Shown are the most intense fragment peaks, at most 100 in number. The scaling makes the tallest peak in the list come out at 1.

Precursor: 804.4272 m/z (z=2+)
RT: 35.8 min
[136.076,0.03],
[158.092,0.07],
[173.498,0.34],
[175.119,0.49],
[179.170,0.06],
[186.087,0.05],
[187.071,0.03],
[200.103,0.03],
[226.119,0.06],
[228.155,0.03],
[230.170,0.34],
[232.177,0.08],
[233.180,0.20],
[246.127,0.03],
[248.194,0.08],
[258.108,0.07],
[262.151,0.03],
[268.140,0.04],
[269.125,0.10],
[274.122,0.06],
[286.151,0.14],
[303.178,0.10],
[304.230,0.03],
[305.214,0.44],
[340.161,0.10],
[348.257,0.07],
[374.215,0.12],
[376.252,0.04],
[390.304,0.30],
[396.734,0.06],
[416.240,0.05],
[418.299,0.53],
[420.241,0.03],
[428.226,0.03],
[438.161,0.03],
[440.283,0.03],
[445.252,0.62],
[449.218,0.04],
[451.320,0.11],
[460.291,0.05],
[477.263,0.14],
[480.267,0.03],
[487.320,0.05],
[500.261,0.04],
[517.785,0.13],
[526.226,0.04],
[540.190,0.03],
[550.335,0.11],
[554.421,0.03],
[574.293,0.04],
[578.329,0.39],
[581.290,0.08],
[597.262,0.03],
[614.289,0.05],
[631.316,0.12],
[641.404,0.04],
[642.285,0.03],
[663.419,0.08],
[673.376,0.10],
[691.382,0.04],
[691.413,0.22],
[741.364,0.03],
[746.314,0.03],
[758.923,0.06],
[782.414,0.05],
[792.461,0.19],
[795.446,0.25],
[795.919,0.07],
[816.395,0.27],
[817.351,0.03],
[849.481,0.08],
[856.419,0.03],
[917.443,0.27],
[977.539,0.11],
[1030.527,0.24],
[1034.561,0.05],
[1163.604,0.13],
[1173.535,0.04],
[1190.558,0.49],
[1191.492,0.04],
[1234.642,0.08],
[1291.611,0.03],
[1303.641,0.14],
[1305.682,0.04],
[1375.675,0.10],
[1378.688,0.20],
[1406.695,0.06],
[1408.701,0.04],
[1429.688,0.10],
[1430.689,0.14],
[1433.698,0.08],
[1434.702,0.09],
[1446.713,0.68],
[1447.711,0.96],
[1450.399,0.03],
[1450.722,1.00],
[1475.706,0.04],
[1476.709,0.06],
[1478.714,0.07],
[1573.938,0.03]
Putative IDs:
1. [+304.2071]-LC[+57.0215]LTGQGEAAQR [99%]
Modifications: a TMTpro tag on the N-terminus and carbamidomethylation on C2
Formula: C60[13C]7H115N19[15N]2O22S
Calculated mass: 1606.8422 Da
Mass error: -1.5 ppm
Intensity explained: 46%
Cleavages seen: 11 of 11
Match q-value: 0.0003
Taxon: Rattus norvegicus
Annotated peaks: 158.092 -> y1-NH3+, 175.119 -> y1+, 186.087 -> GQ internal, 187.071 -> GE internal, 200.103 -> AQ internal, 246.127 -> C[+57.0215]L-CO internal, 258.108 -> GEA internal, 274.122 -> C[+57.0215]L internal, 286.151 -> y2-NH3+, 303.178 -> y2+, 305.214 -> tag ion, 374.215 -> y3+, 390.304 -> a1+, 418.299 -> b1+, 428.226 -> y4-NH3+, 445.252 -> y4+, 550.335 -> a2+, 574.293 -> y5+, 578.329 -> b2+, 614.289 -> y6-NH3+, 631.316 -> y6+, 663.419 -> a3+, 691.413 -> b3+, 741.364 -> y7-H2O+, 792.461 -> b4+, 795.919 -> precursor-NH3++, 816.395 -> y8+, 849.481 -> b5+, 917.443 -> y9+, 977.539 -> b6+, 1030.527 -> y10+, 1034.561 -> b7+, 1163.604 -> b8+, 1173.535 -> y11-NH3+, 1190.558 -> y11+, 1234.642 -> b9+, 1305.682 -> b10+

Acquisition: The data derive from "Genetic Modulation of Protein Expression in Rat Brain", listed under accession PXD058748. The sample was prepared from Rattus norvegicus. Recorded for this sample: material: whole brain. The proteins underwent trypsin digestion. MS2 spectra: HCD, acquired on Orbitrap Fusion.